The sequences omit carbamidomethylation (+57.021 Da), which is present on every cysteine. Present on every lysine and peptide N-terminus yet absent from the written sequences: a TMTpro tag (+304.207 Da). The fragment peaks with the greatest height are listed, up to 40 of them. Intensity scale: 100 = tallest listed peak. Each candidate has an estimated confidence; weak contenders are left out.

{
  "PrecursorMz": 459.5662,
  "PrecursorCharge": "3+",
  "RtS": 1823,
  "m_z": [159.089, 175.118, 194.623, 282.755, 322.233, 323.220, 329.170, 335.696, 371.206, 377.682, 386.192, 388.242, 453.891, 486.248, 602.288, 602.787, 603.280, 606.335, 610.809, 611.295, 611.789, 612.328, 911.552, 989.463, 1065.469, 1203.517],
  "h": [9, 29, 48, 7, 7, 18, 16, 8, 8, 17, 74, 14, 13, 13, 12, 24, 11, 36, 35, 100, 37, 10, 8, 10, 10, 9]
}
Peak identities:
mz,ion
175.12,y1
388.24,y3
194.62,y3^2
329.17,y6^2
386.19,y7^2
989.46,b6
371.21,y3-NH3
486.25,y4-NH3
377.68,y7-NH3^2
453.89,precursor-NH3^3
159.09,imm W
ID: WDNGPDGRR (confidence 95%)
Chemical formula: C52[13C]7H90N18[15N]2O18
Theoretical neutral mass: 1375.6918 Da
Precursor mass error: -10.9 ppm
Matched intensity: 43%
Cleavages seen: 4 of 8
From protein: Tubulin--tyrosine ligase-like protein 12 (TTLL12, Q14166)
Protein positions: 589-597
Organism: Homo sapiens
Neutral mass: 1375.677 Da
Order not shown by the fragments: W1-D2, G4-D6, G7-R8

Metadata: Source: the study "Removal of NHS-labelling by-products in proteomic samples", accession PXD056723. Species listed for the study: Homo sapiens and Bos taurus. The enzyme used for digestion was trypsin. The instrument in this experiment was Orbitrap Ascend; ions were fragmented by HCD.